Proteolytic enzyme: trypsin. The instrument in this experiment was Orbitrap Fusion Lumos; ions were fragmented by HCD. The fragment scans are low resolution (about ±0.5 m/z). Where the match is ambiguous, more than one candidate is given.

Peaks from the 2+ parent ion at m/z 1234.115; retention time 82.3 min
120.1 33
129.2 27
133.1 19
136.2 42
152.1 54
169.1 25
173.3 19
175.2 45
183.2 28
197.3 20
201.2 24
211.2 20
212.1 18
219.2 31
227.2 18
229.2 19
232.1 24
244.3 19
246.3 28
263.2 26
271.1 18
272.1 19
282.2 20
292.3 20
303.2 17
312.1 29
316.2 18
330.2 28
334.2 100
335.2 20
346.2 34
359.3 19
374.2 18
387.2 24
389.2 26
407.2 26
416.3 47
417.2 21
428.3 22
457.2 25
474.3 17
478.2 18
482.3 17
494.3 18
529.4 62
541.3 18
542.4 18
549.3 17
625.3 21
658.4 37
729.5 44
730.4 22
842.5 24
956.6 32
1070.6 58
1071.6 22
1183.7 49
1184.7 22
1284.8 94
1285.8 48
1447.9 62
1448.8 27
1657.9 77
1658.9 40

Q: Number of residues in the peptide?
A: It has 22 residues.

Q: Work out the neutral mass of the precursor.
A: Applying (m/z − 1.00728) × 2 yields 2466.215 Da.

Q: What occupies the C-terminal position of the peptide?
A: R (arginine).

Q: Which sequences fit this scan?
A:
1) AFDMC(cam)ANPLYTLNNLAELGIAR | confident

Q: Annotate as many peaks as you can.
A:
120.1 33 imm. F
129.2 27 ?
133.1 19 ?
136.2 42 imm. Y
152.1 54 ?
169.1 25 ?
173.3 19 ?
175.2 45 y1
183.2 28 ?
197.3 20 ?
201.2 24 b2-H2O
211.2 20 ?
212.1 18 ?
219.2 31 b2
227.2 18 ?
229.2 19 y2-NH3
232.1 24 ?
244.3 19 ?
246.3 28 y2
263.2 26 ?
271.1 18 ?
272.1 19 ?
282.2 20 ?
292.3 20 ?
303.2 17 ?
312.1 29 ?
316.2 18 b3-H2O
330.2 28 ?
334.2 100 b3
335.2 20 ?
346.2 34 ?
359.3 19 y3
374.2 18 ?
387.2 24 ?
389.2 26 ?
407.2 26 ?
416.3 47 y4
417.2 21 ?
428.3 22 ?
457.2 25 ?
474.3 17 ?
478.2 18 ?
482.3 17 ?
494.3 18 ?
529.4 62 y5
541.3 18 ?
542.4 18 ?
549.3 17 ?
625.3 21 b5
658.4 37 y6
729.5 44 y7
730.4 22 y7 M+1
842.5 24 y8
956.6 32 y9
1070.6 58 y10
1071.6 22 y10 M+1
1183.7 49 y11
1184.7 22 y11 M+1
1284.8 94 y12
1285.8 48 y12 M+1
1447.9 62 y13
1448.8 27 y13 M+1
1657.9 77 y15
1658.9 40 y15 M+1

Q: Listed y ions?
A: y1, y2, y3, y4, y5, y6, y7, y8, y9, y10, y11, y12, y13 and y15.

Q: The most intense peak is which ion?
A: The identity of the m/z 334.2 peak is b3: the first 3 residues (AFD), charge 1+.